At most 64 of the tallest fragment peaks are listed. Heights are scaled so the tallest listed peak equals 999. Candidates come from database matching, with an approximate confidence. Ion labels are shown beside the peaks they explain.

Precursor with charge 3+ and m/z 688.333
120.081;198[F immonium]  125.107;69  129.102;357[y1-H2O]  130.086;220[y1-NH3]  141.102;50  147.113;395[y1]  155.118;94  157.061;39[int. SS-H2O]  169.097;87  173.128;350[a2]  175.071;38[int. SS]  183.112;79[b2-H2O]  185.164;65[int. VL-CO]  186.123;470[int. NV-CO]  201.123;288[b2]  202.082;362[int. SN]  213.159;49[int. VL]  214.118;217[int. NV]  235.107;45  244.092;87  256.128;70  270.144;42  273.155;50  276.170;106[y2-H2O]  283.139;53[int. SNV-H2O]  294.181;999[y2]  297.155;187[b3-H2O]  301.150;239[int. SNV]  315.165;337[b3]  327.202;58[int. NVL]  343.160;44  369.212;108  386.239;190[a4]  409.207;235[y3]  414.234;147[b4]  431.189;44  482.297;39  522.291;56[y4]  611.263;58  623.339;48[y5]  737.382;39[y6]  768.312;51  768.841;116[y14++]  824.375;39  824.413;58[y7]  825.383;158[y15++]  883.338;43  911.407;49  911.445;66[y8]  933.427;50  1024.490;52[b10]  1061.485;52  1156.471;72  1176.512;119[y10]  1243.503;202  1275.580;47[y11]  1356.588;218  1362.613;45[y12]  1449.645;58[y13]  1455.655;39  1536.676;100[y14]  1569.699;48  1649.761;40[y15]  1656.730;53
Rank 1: LSNVLSSSVDQSSNTIDFK and a sodium ion in place of a proton (+21.982 Da), position not fixed by the fragments (confidence 90%)

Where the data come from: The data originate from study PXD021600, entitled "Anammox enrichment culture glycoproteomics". Species listed for the study: Candidatus Kuenenia stuttgartensis and Candidatus Brocadia sapporoensis. Experimental condition: material: enrichment culture biomass. The enzyme used for digestion was trypsin. MS instrument: Q Exactive | fragmentation: HCD.